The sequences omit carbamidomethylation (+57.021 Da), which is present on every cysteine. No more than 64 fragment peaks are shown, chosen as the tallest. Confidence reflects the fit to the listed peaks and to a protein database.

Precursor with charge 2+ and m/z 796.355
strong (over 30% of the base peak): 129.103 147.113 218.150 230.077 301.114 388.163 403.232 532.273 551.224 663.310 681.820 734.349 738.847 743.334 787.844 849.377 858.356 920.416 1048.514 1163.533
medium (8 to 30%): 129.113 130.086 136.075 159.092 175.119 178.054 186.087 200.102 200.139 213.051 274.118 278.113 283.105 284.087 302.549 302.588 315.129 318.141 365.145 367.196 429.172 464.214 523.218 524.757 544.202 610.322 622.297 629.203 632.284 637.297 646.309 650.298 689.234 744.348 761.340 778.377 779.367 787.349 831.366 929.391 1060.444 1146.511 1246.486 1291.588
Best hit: DNAQDKADAMEGQAK
P(correct): 0.99
Other possibilities: -
Modifications: none
Elemental formula: C62H102N20O27S
Backbone bonds with an ion: 14 of 14
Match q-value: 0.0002
Protein match: Tropomyosin (GEV33_007527, A0A482D3R9)
Measured neutral mass: 1590.695 Da
Labelled peaks: 129.103 [y1-H2O], 130.086 [y1-NH3], 147.113 [y1], 186.087 [int. NA], 200.102 [int. AQ], 200.139 [y2-H2O], 213.051 [b2-NH3], 218.150 [y2], 230.077 [b2], 283.105 [b3-H2O], 284.087 [b3-NH3], 301.114 [b3], 315.129 [int. AQD], 403.232 [y4], 429.172 [b4], 524.757 [y10++], 532.273 [y5], 544.202 [b5], 637.297 [y12-H2O++], 646.309 [y12++], 663.310 [y6], 681.820 [y13++], 734.349 [y7], 738.847 [y14++], 743.334 [b7], 787.349 [prec-H2O++], 787.844 [prec-NH3++], 831.366 [y8-H2O], 849.377 [y8], 858.356 [b8], 920.416 [y9], 929.391 [b9], 1048.514 [y10], 1060.444 [b10], 1146.511 [y11-NH3], 1163.533 [y11], 1246.486 [b12], 1291.588 [y12]

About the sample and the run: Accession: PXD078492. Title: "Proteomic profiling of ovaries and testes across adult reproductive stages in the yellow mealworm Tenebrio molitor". Sample species: Tenebrio molitor. Cleaved with trypsin. Acquisition details: instrument Q Exactive HF, fragmentation HCD.